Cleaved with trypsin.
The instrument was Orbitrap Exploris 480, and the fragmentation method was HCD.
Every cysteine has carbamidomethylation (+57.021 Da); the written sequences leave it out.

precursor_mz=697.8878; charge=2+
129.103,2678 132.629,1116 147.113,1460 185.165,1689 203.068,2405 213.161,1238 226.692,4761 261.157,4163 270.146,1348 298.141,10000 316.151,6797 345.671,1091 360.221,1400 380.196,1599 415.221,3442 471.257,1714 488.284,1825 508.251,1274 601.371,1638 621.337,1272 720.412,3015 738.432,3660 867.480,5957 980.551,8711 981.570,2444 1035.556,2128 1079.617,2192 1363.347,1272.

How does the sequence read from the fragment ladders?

In neutral form, the 2+ precursor at m/z 697.8878 has a mass of 1393.761 Da.

y ladder (C-terminus first), start = water + proton (19.018):
y1 147.113: +128.095 = K
y2 261.157: +114.044 = N
y3 360.221: +99.064 = V
y4 488.284: +128.063 = Q
y5 601.371: +113.087 = L/I
y6 738.432: +137.061 = H
y7 867.480: +129.048 = E
y8 980.551: +113.071 = L/I
y9 1079.617: +99.066 = V
Gap between the last y ion and the whole peptide (MH+): 315.15 = an unread stretch

b-ion ladder, read starting at the N-terminus, from a single proton (1.007):
b2 203.068: +202.061 = tentatively A + M, or D + S, order unknown
b3 316.151: +113.083 = L/I
b4 415.221: +99.070 = V
b? 1035.556: +620.335 = an unread stretch
What remains between the final b ion and the whole peptide (MH+, less water)? 341.20 = an unread stretch

So far the sequence reads (202.061 Da)LVLEHLQVNK, with masses in place of the unread parts. Each L may be isoleucine.

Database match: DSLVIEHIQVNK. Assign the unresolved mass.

DS weighs 202.059, for the gap of 202.061.
The peptide's calculated mass is 1393.757 Da.

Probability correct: 99%
Peaks accounted for: 129.103 y1-H2O; 147.113 y1; 185.165 internal LV-CO; 203.068 b2; 213.161 internal LV; 261.157 y2; 298.141 b3-H2O; 316.151 b3; 360.221 y3; 380.196 internal IEH; 415.221 b4; 471.257 y4-NH3; 488.284 y4; 508.251 internal EHIQ; 601.371 y5; 738.432 y6; 867.480 y7; 980.551 y8; 1035.556 b9; 1079.617 y9